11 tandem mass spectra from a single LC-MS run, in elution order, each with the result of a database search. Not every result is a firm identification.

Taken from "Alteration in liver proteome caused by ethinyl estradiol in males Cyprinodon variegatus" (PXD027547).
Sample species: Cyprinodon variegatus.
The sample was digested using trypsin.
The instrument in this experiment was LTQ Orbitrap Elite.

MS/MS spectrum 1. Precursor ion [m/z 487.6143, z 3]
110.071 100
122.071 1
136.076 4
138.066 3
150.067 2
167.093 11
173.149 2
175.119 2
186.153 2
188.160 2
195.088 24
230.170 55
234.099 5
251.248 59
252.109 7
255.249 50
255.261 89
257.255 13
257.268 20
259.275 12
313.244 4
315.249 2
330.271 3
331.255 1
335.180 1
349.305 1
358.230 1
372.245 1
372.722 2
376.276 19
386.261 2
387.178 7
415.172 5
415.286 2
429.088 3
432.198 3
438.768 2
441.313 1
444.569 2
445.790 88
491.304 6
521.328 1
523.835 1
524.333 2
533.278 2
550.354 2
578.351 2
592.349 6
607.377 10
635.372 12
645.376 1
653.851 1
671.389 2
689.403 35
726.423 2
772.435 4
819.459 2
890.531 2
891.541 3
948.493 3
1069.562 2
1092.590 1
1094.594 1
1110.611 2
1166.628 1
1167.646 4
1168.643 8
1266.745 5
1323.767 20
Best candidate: HGGYK[TMT6plex]PTDK[TMT6plex]
Match confidence: high
Modifications: a TMT 6/10/11-plex tag on K5 and a TMT 6/10/11-plex tag on K9; Formula: C60[13C]8H107N15[15N]2O18; Precursor mass error: +1.5 ppm; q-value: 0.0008
Ion assignments:
m/z 110.071: imm. H
m/z 136.076: imm. Y
m/z 167.093: a2
m/z 195.088: b2
m/z 230.170: intact tag
m/z 234.099: b3-H2O
m/z 252.109: b3
m/z 376.276: y1
m/z 387.178: a4
m/z 415.172: b4
m/z 491.304: y2
m/z 523.835: y5 2+
m/z 578.351: int(GYK[TMT6plex])
m/z 592.349: y3
m/z 635.372: int(GGYK[TMT6plex])
m/z 671.389: y4-H2O
m/z 689.403: y4
m/z 772.435: b5
m/z 1266.745: y7
m/z 1323.767: y8

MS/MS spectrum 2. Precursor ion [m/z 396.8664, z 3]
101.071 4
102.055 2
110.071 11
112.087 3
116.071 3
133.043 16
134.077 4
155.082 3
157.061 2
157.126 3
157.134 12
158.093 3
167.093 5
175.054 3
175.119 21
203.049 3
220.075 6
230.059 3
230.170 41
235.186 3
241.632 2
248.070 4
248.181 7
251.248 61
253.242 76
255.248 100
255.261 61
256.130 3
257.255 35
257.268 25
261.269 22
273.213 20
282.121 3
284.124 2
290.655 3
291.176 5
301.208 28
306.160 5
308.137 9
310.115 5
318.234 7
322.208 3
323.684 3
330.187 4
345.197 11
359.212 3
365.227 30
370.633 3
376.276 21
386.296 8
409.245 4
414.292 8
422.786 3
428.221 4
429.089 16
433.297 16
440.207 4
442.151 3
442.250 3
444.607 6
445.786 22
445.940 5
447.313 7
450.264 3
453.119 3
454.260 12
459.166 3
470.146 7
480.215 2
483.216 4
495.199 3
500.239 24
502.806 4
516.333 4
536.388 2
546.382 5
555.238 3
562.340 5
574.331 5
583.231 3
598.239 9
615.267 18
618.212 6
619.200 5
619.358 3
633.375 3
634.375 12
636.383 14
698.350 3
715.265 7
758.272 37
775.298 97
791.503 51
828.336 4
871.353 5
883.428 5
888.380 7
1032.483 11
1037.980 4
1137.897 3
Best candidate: [TMT6plex]-AIC[Carbamidomethyl]DH[Carbamidomethyl]MR
Match confidence: medium
Ion assignments:
m/z 110.071: imm. H
m/z 112.087: imm. R-NH3
m/z 133.043: imm. C(cam)
m/z 158.093: y1-NH3
m/z 175.119: y1
m/z 230.170: intact tag
m/z 273.213: a1
m/z 301.208: b1
m/z 306.160: y2
m/z 308.137: y4 2+
m/z 386.296: a2
m/z 414.292: b2
m/z 470.146: int(C[Carbamidomethyl]DH[Carbamidomethyl])
m/z 483.216: y3-NH3
m/z 500.239: y3
m/z 583.231: int(IC[Carbamidomethyl]DH[Carbamidomethyl])
m/z 598.239: y4-NH3
m/z 615.267: y4
m/z 758.272: y5-NH3
m/z 775.298: y5
m/z 871.353: y6-NH3
m/z 883.428: b5
m/z 888.380: y6

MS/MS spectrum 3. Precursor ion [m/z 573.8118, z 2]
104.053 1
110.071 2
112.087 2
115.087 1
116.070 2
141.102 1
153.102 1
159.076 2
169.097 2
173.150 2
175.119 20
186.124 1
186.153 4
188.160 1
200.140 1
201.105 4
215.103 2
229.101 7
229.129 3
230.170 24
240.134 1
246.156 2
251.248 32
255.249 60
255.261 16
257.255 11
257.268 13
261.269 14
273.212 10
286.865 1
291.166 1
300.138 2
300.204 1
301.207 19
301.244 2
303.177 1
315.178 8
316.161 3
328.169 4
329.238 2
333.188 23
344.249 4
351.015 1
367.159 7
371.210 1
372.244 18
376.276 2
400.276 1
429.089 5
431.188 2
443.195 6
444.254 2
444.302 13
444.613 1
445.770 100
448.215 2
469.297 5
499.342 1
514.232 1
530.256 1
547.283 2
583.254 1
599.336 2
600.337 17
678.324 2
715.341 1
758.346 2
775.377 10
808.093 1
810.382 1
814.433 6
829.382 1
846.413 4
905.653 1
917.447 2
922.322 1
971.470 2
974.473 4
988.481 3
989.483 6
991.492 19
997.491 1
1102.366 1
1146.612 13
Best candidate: [TMT6plex]-AAPMVDSAR
Match confidence: high
Modifications: a TMT 6/10/11-plex tag on the N-terminus; Formula: C45[13C]4H84N13[15N]O15S; Precursor mass error: +2.1 ppm; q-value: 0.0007; Termini: one end was not made by the enzyme
Ion assignments:
m/z 104.053: imm. M
m/z 112.087: imm. R-NH3
m/z 175.119: y1
m/z 229.129: y2-NH3
m/z 230.170: intact tag
m/z 246.156: y2
m/z 273.212: a1
m/z 300.138: int(APM)
m/z 301.207: b1
m/z 315.178: y3-H2O
m/z 316.161: y3-NH3
m/z 328.169: int(PMV)
m/z 333.188: y3
m/z 344.249: a2
m/z 372.244: b2
m/z 431.188: y4-NH3
m/z 443.195: int(PMVD)
m/z 448.215: y4
m/z 469.297: b3
m/z 530.256: y5-NH3
m/z 547.283: y5
m/z 600.337: b4
m/z 678.324: y6
m/z 758.346: y7-NH3
m/z 775.377: y7
m/z 814.433: b6
m/z 829.382: y8-NH3
m/z 846.413: y8
m/z 1146.612: precursor

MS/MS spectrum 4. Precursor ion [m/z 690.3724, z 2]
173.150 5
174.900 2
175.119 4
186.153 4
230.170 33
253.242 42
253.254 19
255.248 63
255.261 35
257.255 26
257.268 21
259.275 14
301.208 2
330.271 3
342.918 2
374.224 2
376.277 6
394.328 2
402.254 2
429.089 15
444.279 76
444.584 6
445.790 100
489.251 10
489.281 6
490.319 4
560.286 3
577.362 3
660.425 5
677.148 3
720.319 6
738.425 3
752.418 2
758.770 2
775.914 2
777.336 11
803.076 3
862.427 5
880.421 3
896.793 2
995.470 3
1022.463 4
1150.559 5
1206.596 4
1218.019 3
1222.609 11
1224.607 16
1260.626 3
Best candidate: [TMT6plex]-GSN[Deamidated]AC[Carbamidomethyl]GINK[TMT6plex]
Match confidence: fairly high
Modifications: a TMT 6/10/11-plex tag on the N-terminus, deamidation on N3, carbamidomethylation on C5 and a TMT 6/10/11-plex tag on K9; Formula: C51[13C]8H100N14[15N]2O19S; Precursor mass error: +1.6 ppm; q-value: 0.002
Ion assignments:
m/z 230.170: intact tag
m/z 374.224: b2
m/z 376.277: y1
m/z 489.251: b3
m/z 490.319: y2
m/z 560.286: b4
m/z 660.425: y4
m/z 720.319: b5
m/z 777.336: b6

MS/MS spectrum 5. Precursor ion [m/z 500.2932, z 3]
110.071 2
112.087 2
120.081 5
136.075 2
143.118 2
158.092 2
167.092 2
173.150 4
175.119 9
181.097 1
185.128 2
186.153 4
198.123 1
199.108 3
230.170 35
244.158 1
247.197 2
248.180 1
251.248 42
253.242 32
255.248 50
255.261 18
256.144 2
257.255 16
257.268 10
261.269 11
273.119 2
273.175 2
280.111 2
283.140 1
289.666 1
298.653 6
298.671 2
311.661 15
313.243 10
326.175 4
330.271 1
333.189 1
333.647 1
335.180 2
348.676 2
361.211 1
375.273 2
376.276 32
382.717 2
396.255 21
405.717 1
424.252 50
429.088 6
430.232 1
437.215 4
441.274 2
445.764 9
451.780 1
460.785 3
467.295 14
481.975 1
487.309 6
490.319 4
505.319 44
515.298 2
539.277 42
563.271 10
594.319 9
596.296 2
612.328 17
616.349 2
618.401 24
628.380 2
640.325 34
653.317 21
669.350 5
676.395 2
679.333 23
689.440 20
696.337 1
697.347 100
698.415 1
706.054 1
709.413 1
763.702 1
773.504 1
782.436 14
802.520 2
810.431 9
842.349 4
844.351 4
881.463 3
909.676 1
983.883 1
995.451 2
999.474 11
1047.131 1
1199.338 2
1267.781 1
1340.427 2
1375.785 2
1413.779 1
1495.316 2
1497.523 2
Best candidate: [TMT6plex]-H[Carbamidomethyl]DTGIALEK[TMT6plex]
Match confidence: medium
Ion assignments:
m/z 110.071: imm. H
m/z 185.128: int(IA)
m/z 230.170: intact tag
m/z 244.158: y2-H2O 2+
m/z 311.661: b3-H2O 2+
m/z 376.276: y1
m/z 396.255: a1
m/z 405.717: b5 2+
m/z 424.252: b1
m/z 487.309: y2-H2O
m/z 505.319: y2
m/z 539.277: b2
m/z 612.328: a3
m/z 618.401: y3
m/z 640.325: b3
m/z 669.350: a4
m/z 679.333: b4-H2O
m/z 689.440: y4
m/z 697.347: b4
m/z 782.436: a5
m/z 802.520: y5
m/z 810.431: b5
m/z 881.463: b6

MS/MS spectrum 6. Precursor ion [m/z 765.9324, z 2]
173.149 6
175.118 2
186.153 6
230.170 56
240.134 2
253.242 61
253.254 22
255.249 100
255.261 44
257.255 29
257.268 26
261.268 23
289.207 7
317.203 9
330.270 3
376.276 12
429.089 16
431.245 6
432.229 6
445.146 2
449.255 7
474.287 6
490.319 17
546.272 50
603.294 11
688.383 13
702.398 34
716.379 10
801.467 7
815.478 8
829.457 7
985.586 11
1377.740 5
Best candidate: [TMT6plex]-SNN[Deamidated]GILPDNK[TMT6plex]
Match confidence: fairly high
Other candidates: [TMT6plex]-SN[Deamidated]NGILPDNK[TMT6plex] [very low]
Modifications: a TMT 6/10/11-plex tag on the N-terminus, deamidation on N3 and a TMT 6/10/11-plex tag on K10; Formula: C60[13C]8H113N15[15N]2O22; Precursor mass error: +3.1 ppm; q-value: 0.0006
Ion assignments, assuming the first:
m/z 230.170: intact tag
m/z 289.207: a1
m/z 317.203: b1
m/z 376.276: y1
m/z 431.245: b2
m/z 490.319: y2
m/z 546.272: b3
m/z 603.294: b4
m/z 688.383: a5
m/z 702.398: y4
m/z 716.379: b5
m/z 801.467: a6
m/z 815.478: y5
m/z 829.457: b6
m/z 985.586: y7

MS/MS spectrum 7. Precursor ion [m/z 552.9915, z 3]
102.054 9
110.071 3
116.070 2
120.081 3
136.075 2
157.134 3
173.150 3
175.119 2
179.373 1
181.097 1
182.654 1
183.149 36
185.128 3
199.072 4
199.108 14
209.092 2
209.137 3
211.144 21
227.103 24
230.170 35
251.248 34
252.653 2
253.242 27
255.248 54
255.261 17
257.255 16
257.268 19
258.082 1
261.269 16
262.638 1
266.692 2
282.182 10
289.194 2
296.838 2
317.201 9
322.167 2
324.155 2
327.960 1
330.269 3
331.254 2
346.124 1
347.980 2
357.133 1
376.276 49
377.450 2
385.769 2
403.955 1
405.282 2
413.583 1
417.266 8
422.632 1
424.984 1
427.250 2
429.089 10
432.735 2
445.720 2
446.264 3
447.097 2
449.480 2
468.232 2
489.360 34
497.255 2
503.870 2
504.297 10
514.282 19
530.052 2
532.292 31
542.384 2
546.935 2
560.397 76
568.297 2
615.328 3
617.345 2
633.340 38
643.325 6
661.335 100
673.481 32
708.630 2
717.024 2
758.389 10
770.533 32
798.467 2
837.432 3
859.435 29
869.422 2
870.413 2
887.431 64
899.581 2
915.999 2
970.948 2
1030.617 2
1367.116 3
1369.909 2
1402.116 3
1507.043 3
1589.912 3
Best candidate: [TMT6plex]-SQSEPEPLALK[TMT6plex]
Match confidence: high
Modifications: a TMT 6/10/11-plex tag on the N-terminus and a TMT 6/10/11-plex tag on K11; Formula: C68[13C]8H127N15[15N]2O23; Precursor mass error: +1.6 ppm; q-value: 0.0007; Termini: one end was not made by the enzyme
Ion assignments:
m/z 102.054: imm. E
m/z 157.134: int(LA-CO)
m/z 183.149: int(PL-CO)
m/z 185.128: int(LA)
m/z 199.108: int(EP-CO)
m/z 209.092: int(EP-H2O)
m/z 211.144: int(PL)
m/z 227.103: int(EP)
m/z 230.170: intact tag
m/z 282.182: int(PLA)
m/z 317.201: b1
m/z 324.155: int(PEP)
m/z 376.276: y1
m/z 385.769: y5 2+
m/z 417.266: a2
m/z 427.250: b2-H2O
m/z 489.360: y2
m/z 504.297: a3
m/z 514.282: b3-H2O
m/z 532.292: b3
m/z 542.384: y3-H2O
m/z 560.397: y3
m/z 633.340: a4
m/z 643.325: b4-H2O
m/z 661.335: b4
m/z 673.481: y4
m/z 758.389: b5
m/z 770.533: y5
m/z 859.435: a6
m/z 869.422: b6-H2O
m/z 870.413: b6-NH3
m/z 887.431: b6
m/z 899.581: y6

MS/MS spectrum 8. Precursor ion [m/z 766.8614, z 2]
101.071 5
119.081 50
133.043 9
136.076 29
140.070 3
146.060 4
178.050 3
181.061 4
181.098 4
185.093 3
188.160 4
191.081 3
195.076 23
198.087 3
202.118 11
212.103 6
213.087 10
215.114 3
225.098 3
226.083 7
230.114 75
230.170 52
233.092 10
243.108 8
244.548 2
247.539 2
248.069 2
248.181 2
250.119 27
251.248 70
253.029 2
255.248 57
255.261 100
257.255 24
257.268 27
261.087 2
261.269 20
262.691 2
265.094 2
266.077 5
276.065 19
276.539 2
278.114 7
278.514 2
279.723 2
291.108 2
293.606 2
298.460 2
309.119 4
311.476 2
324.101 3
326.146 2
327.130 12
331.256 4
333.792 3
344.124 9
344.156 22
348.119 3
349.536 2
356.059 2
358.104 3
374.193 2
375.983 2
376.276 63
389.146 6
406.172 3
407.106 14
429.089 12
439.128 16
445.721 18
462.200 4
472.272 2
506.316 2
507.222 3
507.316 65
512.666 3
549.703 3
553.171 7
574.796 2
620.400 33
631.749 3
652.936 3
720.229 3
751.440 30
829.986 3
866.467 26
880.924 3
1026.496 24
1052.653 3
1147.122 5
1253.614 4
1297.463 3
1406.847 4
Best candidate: TQNYC[Carbamidomethyl]DMLMK[TMT6plex]
Match confidence: high
Modifications: carbamidomethylation on C5 and a TMT 6/10/11-plex tag on K10; Formula: C61[13C]4H106N15[15N]O20S3; Precursor mass error: +3.0 ppm; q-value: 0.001
Ion assignments:
m/z 101.071: imm. Q
m/z 133.043: imm. C(cam)
m/z 136.076: imm. Y
m/z 202.118: a2
m/z 212.103: b2-H2O
m/z 213.087: b2-NH3
m/z 230.114: b2
m/z 230.170: intact tag
m/z 326.146: b3-H2O
m/z 327.130: b3-NH3
m/z 344.156: b3
m/z 376.276: y1
m/z 406.172: int(QNY)
m/z 407.106: int(C[Carbamidomethyl]DM)
m/z 439.128: int(YC[Carbamidomethyl]D)
m/z 507.222: b4
m/z 507.316: y2
m/z 553.171: int(NYC[Carbamidomethyl]D)
m/z 620.400: y3
m/z 751.440: y4
m/z 866.467: y5
m/z 1026.496: y6

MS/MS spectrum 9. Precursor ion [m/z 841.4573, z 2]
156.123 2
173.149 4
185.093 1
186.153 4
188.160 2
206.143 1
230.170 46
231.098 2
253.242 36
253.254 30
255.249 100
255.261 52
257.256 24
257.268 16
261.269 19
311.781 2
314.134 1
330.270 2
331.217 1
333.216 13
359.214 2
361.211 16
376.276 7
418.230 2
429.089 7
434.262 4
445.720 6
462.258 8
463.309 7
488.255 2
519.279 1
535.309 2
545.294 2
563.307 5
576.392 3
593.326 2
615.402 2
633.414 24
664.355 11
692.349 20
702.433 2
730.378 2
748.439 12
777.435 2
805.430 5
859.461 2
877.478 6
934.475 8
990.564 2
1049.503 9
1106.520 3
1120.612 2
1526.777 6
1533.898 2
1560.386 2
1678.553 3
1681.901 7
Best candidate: [TMT6plex]-MTTEIEN[Deamidated]GLSK[TMT6plex]
Match confidence: high
Modifications: a TMT 6/10/11-plex tag on the N-terminus, deamidation on N7 and a TMT 6/10/11-plex tag on K11; Formula: C66[13C]8H126N14[15N]2O25S; Precursor mass error: -0.6 ppm; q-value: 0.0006
Ion assignments:
m/z 230.170: intact tag
m/z 333.216: a1
m/z 361.211: b1
m/z 376.276: y1
m/z 434.262: a2
m/z 462.258: b2
m/z 463.309: y2
m/z 535.309: a3
m/z 545.294: b3-H2O
m/z 563.307: b3
m/z 576.392: y3
m/z 615.402: y4-H2O
m/z 633.414: y4
m/z 664.355: a4
m/z 692.349: b4
m/z 748.439: y5
m/z 777.435: a5
m/z 805.430: b5
m/z 877.478: y6
m/z 934.475: b6
m/z 990.564: y7
m/z 1049.503: b7
m/z 1106.520: b8
m/z 1681.901: precursor

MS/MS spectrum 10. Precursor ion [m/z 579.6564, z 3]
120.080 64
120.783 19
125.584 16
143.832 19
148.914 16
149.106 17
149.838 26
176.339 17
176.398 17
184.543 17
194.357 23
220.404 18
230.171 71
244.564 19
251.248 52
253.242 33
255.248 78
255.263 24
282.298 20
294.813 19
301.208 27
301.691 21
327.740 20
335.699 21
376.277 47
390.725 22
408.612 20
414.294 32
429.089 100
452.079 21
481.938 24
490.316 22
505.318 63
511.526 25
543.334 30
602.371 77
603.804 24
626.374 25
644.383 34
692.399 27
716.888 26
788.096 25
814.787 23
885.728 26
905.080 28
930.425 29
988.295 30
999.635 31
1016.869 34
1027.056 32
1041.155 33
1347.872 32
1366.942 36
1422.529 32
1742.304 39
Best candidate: [TMT6plex]-ALETFDLDPEK[TMT6plex] via the M+1 peak
Match confidence: high
Modifications: a TMT 6/10/11-plex tag on the N-terminus and a TMT 6/10/11-plex tag on K11; Formula: C73[13C]8H128N14[15N]2O25; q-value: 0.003
Ion assignments:
m/z 120.080: imm. F
m/z 230.171: intact tag
m/z 301.208: b1
m/z 301.691: y3 2+
m/z 376.277: y1
m/z 414.294: b2
m/z 505.318: y2
m/z 543.334: b3
m/z 602.371: y3
m/z 626.374: b4-H2O
m/z 644.383: b4

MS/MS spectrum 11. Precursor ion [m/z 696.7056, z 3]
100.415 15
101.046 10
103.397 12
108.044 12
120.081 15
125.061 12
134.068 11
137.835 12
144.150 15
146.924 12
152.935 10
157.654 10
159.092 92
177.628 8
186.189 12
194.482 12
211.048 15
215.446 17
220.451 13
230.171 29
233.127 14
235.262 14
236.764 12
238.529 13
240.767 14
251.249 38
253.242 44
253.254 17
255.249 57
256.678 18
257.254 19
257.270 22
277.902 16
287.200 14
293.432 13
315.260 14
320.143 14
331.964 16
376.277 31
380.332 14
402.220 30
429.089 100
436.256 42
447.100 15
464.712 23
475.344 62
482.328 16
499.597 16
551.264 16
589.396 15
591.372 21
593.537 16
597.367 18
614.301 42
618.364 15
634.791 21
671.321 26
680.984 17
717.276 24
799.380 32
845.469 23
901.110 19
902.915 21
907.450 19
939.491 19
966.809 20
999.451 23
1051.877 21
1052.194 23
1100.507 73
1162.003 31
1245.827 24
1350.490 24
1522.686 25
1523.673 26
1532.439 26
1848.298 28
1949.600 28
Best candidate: [TMT6plex]-DGPN[Deamidated]GQEATWIVDVK[TMT6plex]
Match confidence: high
Modifications: a TMT 6/10/11-plex tag on the N-terminus, deamidation on N4 and a TMT 6/10/11-plex tag on K15; Formula: C87[13C]8H148N20[15N]2O30; Precursor mass error: +0.4 ppm; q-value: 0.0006
Ion assignments:
m/z 159.092: imm. W
m/z 230.171: intact tag
m/z 376.277: y1
m/z 402.220: b2
m/z 475.344: y2
m/z 614.301: b4
m/z 671.321: b5
m/z 799.380: b6
m/z 999.451: b8
m/z 1100.507: b9